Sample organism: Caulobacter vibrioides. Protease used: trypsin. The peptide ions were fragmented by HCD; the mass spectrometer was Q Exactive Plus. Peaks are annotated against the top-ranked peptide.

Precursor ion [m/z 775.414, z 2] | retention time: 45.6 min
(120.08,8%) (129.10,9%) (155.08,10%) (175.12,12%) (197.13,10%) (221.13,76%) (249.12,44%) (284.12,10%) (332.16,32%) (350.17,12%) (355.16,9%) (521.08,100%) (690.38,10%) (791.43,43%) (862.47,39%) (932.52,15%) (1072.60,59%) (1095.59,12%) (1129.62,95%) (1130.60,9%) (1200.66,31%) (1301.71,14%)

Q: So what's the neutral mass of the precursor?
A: 1548.813 Da, found by subtracting 1.00728 from the m/z and multiplying the difference by 2.

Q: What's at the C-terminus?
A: R, arginine.

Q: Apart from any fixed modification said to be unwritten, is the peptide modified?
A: The answer is no.

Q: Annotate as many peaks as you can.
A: 1129.62 [y11] | 221.13 [a2] | 1072.60 [y10] | 249.12 [b2] | 791.43 [y7] | 862.47 [y8] | 332.16 [b3-H2O] | 1200.66 [y12] | 1301.71 [y13] | 350.17 [b3] | 175.12 [y1] | 690.38 [y6] | 155.08 [int GP] | 120.08 [immonium F]

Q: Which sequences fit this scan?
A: TFTAGPLATSEVSLR
How sure: 0.99
Runners-up: -

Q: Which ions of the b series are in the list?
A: b2 and b3.

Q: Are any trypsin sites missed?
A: The peptide contains none.